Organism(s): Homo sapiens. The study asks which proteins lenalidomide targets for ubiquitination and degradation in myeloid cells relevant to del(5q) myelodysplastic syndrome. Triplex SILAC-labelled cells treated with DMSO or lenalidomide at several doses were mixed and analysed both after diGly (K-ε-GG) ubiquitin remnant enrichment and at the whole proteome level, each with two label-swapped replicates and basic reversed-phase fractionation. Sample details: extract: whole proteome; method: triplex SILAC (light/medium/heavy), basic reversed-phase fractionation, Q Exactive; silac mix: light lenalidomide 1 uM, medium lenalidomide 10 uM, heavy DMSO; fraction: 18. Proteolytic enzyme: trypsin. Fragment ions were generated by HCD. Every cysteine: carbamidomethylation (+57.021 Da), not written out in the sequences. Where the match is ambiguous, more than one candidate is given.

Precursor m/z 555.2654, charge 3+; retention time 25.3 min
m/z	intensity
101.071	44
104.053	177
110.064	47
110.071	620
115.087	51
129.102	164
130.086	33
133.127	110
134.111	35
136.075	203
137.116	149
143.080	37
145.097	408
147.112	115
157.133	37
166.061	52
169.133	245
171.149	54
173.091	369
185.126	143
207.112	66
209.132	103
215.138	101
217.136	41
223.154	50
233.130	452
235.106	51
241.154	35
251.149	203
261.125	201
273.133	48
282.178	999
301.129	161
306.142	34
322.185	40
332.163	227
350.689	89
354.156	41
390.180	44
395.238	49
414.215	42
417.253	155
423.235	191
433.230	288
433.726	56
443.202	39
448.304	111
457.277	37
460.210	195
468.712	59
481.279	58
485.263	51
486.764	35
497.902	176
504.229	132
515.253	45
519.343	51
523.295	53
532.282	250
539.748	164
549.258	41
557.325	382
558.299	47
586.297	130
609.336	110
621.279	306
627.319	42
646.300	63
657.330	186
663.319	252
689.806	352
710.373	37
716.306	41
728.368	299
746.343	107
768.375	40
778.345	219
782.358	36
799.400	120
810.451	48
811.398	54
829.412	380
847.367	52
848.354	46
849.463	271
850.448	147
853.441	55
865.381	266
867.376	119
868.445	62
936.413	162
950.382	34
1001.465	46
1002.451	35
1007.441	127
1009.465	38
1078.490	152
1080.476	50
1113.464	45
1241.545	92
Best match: TALHYAAASDMDRNK
Estimated probability: 0.99
Lower-ranked matches: none in contention
Modifications: none
Formula: C69H110N22O24S
Calculated mass: 1662.7784 Da
Error: -2.4 ppm
Matched intensity: 59%
Protein: Serine/threonine-protein phosphatase 6 regulatory ankyrin repeat subunit B (ANKRD44, Q8N8A2)
Protein positions: 473-487
Taxon: Homo sapiens
Precursor neutral mass: 1662.774 Da
Annotated peaks: 147.112 [y1] | 417.253 [y3] | 209.132 [y3(2+)] | 532.282 [y4] | 663.319 [y5] | 332.163 [y5(2+)] | 778.345 [y6] | 865.381 [y7] | 936.413 [y8] | 468.712 [y8(2+)] | 1007.441 [y9] | 504.229 [y9(2+)] | 1078.490 [y10] | 539.748 [y10(2+)] | 1241.545 [y11] | 621.279 [y11(2+)] | 689.806 [y12(2+)] | 460.210 [y12(3+)] | 746.343 [y13(2+)] | 497.902 [y13(3+)] | 173.091 [b2] | 423.235 [b4] | 586.297 [b5] | 657.330 [b6] | 728.368 [b7] | 799.400 [b8] | 1001.465 [b10] | 129.102 [y1-18] | 130.086 [y1-17] | 515.253 [y4-17] | 646.300 [y5-17] | 847.367 [y7-18] | 848.354 [y7-17] | 145.097 [a2] | 395.238 [a4] | 558.299 [a5] | 549.258 [precursor-18(3+)] | 115.087 [int AA-28] | 143.080 [int AA] | 157.133 [int AL-28] | 185.126 [int AL] | 207.112 [int YA-28] | 223.154 [int LH-28] | 235.106 [int YA] | 251.149 [int LH] | 273.133 [int HY-28] | 301.129 [int HY] | 306.142 [int YAA] | 322.185 [int ALH] | 443.202 [int HYAA] | 104.053 [imm(M)] | 110.071 [imm(H)] | 136.075 [imm(Y)]